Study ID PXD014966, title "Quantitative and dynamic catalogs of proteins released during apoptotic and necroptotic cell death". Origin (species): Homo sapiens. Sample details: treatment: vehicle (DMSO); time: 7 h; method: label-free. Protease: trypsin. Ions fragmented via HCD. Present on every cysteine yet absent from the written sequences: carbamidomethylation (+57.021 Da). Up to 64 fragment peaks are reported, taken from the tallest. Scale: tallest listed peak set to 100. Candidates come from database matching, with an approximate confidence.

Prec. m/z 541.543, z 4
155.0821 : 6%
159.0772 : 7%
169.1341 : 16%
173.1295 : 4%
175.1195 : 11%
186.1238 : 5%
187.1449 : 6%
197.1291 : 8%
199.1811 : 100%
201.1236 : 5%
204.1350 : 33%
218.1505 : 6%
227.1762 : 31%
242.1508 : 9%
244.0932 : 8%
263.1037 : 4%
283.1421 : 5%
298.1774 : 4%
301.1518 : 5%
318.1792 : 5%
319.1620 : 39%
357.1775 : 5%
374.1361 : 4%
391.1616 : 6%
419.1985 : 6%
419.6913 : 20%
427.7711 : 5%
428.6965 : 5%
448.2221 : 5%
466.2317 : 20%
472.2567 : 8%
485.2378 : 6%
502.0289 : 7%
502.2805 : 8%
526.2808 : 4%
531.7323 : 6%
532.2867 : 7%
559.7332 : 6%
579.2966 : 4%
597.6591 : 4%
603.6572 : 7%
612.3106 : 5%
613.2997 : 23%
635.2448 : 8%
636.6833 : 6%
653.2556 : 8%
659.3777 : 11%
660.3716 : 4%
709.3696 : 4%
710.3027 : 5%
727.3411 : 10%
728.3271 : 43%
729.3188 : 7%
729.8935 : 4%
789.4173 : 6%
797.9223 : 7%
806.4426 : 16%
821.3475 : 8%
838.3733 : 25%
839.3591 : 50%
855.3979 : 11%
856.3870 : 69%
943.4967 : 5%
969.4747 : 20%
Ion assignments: 159.08 = b2, 201.12 = y2-17, 218.15 = y2, 472.26 = y8^2+, 502.03 = y18^4+, 502.28 = y18^4+ isotope, 532.29 = y14^3+, 603.66 = y16^3+, 636.68 = y17^3+, 659.38 = y6, 789.42 = b8-18, 797.92 = y14^2+, 806.44 = y7, 943.50 = y8
Putative peptide: TGPVTLHTQTAIHFAEQIAK (0.90)
Modified residues: none
Elemental formula: C97H155N27O29
Intensity explained: 13%
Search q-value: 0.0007
Protein match: RNA 3'-terminal phosphate cyclase (RTCA, O00442)
Taxon: Homo sapiens
Order not fixed by the main ion series: T1-G2, T5-L6, H7-I12, A15-I18, A19-K20